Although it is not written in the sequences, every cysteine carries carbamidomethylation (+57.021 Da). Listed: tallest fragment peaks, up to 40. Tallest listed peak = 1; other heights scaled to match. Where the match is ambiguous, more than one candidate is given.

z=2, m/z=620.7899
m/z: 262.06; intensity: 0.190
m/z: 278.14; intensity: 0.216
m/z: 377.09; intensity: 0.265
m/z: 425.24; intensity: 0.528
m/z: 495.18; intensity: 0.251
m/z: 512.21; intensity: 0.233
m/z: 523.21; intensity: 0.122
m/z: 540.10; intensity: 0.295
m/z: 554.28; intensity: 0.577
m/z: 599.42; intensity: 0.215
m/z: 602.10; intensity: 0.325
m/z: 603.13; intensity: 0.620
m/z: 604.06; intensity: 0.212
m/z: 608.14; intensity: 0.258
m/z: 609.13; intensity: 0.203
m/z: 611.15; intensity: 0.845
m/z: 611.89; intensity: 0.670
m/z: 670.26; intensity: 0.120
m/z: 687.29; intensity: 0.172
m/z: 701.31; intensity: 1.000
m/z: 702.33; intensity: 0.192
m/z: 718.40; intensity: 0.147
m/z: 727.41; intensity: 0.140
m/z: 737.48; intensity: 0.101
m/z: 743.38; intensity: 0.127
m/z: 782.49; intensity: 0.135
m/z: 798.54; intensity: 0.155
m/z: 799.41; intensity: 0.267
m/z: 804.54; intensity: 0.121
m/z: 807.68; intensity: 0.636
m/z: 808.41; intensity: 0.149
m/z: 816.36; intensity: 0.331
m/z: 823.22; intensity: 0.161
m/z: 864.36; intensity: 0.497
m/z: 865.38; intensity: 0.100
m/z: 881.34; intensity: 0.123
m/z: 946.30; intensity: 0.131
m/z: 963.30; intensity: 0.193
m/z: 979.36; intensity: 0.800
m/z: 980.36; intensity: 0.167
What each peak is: 278.14 [y2 +PR[+6.0201]], 425.24 [y3 +F], 554.28 [y4 +E], 701.31 [y5 +F], 864.36 [y6 +Y], 979.36 [y7 +D], 262.06 [b2 +FN], 377.09 [b3 +D], 540.10 [b4 +Y], 687.29 [b5 +F], 816.36 [b6 +E], 963.30 [b7 +F], 523.21 [b4-NH3], 670.26 [b5-NH3], 946.30 [b7-NH3], 611.89 [prec-H2O^2], 702.33 [y5 iso1], 865.38 [y6 iso1], 980.36 [y7 iso1]
Proposed peptide: FNDYFEFPR[+6.0201]
Conf.: 0.99
PTMs: a heavy SILAC label on R9; Elemental formula: C54[13C]6H75N13O16; Theoretical neutral mass: 1239.5656 Da; Explained intensity: 55%; Backbone bonds with an ion: 6 of 8

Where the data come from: Organism(s): Homo sapiens. Experimental condition: strain: 293T; material: cell lysate; extract: streptavidin affinity purification. Proteolytic enzyme: trypsin. Mass spectrometer used: LTQ Orbitrap Velos. Expect fragment mass errors of up to 0.5 m/z.